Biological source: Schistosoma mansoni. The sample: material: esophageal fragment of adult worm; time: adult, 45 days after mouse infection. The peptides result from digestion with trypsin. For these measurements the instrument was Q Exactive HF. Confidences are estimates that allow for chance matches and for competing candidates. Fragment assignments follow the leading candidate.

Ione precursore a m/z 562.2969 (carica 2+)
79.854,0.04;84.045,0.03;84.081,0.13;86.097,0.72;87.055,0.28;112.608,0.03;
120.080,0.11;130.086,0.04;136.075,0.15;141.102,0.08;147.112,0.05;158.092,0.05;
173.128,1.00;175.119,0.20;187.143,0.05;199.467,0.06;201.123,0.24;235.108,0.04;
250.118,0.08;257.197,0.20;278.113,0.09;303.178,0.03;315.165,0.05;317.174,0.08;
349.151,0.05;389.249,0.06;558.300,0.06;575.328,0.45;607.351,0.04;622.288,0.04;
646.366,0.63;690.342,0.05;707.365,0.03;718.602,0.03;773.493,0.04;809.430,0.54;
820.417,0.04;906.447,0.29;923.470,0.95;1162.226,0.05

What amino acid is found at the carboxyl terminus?
The residue is arginine (R).

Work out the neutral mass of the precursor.
With 1.00728 as the proton mass, (m/z − 1.00728) × 2 = 1122.579 Da.

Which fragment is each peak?
175.119	y1
389.249	y3
575.328	y4
646.366	y5
809.430	y6
923.470	y7
201.123	b2
315.165	b3
158.092	y1-17
558.300	y4-17
906.447	y7-17
173.128	a2
235.108	internal YA
250.118	internal NY-28
278.113	internal NY
349.151	internal NYA
86.097	immonium L/I
87.055	immonium N
136.075	immonium Y

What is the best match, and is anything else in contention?
SLNYAWTIR
ID confidence: confident, 99%